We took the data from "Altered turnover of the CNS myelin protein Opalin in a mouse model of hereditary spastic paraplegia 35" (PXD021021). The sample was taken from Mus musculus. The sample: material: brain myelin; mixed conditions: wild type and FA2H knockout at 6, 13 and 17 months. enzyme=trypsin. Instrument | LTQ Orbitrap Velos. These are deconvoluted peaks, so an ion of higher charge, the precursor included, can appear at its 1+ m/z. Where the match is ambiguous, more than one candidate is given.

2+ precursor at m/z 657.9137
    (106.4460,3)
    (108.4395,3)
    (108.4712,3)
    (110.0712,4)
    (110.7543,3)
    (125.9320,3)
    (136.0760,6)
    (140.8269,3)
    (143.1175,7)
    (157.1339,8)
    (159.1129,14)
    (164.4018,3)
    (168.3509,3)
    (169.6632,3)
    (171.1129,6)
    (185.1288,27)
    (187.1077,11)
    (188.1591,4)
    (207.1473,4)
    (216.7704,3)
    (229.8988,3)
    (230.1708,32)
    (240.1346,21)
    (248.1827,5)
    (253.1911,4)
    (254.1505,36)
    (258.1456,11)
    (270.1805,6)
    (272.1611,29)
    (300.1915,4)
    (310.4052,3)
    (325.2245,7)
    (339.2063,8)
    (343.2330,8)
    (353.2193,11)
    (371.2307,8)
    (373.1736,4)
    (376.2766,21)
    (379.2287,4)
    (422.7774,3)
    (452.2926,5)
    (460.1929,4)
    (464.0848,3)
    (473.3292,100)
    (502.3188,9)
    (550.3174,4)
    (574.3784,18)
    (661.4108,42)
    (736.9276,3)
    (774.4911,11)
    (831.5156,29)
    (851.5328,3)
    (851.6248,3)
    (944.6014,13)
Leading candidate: IASVLGISTPK[TMT6plex] (99%)
Modifications: a TMT 6/10/11-plex tag on K11
Calculated monoisotopic mass: 1313.8121 Da
Backbone bonds with an ion: 9 of 10
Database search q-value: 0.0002
Neutral mass: 1313.813 Da
Residues the ladder does not order: I1-A2
Peak identities:
- 473.3292: y2
- 661.4108: y4
- 254.1505: b3-H2O
- 230.1708: cleaved tag
- 831.5156: y6
- 272.1611: b3
- 185.1288: b2
- 240.1346: ASV-H2O internal
- 376.2766: y1
- 574.3784: y3
- 159.1129: SV-CO internal
- 944.6014: y7
- 774.4911: y5
- 187.1077: SV internal
- 258.1456: ASV internal
- 353.2193: b4-H2O
- 157.1339: a2
- 371.2307: b4
- 343.2330: a4
- 143.1175: LG-CO internal
- 270.1805: VLG internal
- 171.1129: LG internal
- 300.1915: SVL internal